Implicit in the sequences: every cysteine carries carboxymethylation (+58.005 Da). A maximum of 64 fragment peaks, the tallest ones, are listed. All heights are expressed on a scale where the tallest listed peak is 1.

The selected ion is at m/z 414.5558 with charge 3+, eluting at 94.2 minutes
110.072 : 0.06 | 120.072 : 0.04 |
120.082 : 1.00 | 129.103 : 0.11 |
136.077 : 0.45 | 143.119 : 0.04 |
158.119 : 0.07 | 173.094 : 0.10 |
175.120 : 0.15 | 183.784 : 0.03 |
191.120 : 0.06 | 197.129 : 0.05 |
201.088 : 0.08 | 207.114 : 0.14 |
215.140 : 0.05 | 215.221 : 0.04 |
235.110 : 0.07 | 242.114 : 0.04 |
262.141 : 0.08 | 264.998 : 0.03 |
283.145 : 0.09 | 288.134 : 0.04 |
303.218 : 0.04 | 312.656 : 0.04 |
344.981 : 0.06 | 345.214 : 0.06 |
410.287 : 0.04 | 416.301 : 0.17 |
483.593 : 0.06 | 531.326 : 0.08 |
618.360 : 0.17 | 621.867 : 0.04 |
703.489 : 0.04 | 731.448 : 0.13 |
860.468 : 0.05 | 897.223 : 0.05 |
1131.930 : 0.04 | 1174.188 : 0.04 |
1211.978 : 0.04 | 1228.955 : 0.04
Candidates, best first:
1. FYAELSDLKR, probability 99%
Modified residues: none; Molecular formula: C57H88N14O17; Calculated monoisotopic mass: 1240.6452 Da; Mass error: +0.3 ppm; Bonds covered: 6 of 9; Protein: EH domain-binding protein 1 (EHBP1, Q8NDI1); Residues: 584-593; Observed mass: 1240.646 Da; Residues whose order the peaks leave open: F1-E4
Matched peaks: 120.082 immonium F; 136.077 immonium Y; 173.094 int AE-CO; 175.120 y1; 201.088 int AE; 207.114 int YA-CO; 235.110 int YA; 283.145 a2; 303.218 y2; 416.301 y3; 531.326 y4; 618.360 y5; 731.448 y6

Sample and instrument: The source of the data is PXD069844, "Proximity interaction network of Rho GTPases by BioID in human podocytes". Source organism: Homo sapiens. Proteins were digested with trypsin. Measurements were performed with Orbitrap Fusion as the instrument.